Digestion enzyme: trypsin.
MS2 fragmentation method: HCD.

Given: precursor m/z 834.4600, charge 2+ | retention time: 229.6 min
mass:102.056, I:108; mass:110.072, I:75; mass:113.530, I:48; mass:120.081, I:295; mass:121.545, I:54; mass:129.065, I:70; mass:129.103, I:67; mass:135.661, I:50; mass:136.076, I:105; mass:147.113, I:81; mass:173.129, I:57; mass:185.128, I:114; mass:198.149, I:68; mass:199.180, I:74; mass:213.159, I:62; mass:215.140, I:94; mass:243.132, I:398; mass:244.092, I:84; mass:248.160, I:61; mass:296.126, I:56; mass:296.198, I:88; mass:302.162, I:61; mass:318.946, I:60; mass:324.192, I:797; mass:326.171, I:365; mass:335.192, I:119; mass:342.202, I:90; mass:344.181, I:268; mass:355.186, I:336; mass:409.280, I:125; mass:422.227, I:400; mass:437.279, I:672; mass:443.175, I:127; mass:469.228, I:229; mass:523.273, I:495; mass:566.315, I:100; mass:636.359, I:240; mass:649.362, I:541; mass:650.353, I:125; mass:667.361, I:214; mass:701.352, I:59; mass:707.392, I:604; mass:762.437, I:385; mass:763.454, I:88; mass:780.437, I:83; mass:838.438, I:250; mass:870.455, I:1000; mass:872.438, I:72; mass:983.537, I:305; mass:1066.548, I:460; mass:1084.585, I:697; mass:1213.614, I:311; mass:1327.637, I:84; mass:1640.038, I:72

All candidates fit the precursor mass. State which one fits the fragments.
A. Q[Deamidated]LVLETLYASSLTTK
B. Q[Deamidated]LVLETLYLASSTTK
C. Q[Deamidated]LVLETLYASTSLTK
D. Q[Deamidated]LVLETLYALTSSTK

Q[Deamidated]LVLETLYALTSSTK, labeled D.

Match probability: 99%
Peak annotations:
147.113 y1
248.160 y2
335.192 y3
422.227 y4
523.273 y5
636.359 y6
707.392 y7
870.455 y8
983.537 y9
1084.585 y10
1213.614 y11
243.132 b2
342.202 b3
129.103 y1-H2O
324.192 b3-H2O
437.279 b4-H2O
566.315 b5-H2O
667.361 b6-H2O
102.056 a1
215.140 a2
185.128 internal-AL
213.159 internal-LV
326.171 internal-LET-H2O
344.181 internal-LET
136.076 imm(Y)